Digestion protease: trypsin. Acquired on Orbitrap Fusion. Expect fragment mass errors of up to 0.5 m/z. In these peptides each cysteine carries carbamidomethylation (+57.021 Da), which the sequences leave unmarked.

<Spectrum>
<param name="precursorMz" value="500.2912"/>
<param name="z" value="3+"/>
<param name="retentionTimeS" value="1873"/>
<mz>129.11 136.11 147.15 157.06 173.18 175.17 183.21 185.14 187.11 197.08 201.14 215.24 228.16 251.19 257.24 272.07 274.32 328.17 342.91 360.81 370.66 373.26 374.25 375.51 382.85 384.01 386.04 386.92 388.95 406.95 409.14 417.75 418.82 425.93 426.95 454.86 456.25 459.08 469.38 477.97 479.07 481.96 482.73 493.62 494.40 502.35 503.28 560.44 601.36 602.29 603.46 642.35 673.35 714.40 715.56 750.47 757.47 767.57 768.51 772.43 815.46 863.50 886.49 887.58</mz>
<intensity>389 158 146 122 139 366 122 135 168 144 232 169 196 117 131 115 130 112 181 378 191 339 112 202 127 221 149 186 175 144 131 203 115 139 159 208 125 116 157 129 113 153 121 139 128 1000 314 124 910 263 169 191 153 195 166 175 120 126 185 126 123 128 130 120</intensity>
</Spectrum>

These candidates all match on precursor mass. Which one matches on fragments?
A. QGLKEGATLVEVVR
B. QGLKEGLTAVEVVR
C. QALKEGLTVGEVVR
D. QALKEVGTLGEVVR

Choose A, QGLKEGATLVEVVR. Matched b and y ions by option: 12 for A, 10 for B, 7 for C and 7 for D.

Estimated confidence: confident
Fragment annotation: 175.17 is y1; 274.32 is y2; 342.91 is b7++; 373.26 is y3; 374.25 is y3 13C; 502.35 is y4; 503.28 is y4 13C; 601.36 is y5; 602.29 is y5 13C; 714.40 is y6; 815.46 is y7; 886.49 is y8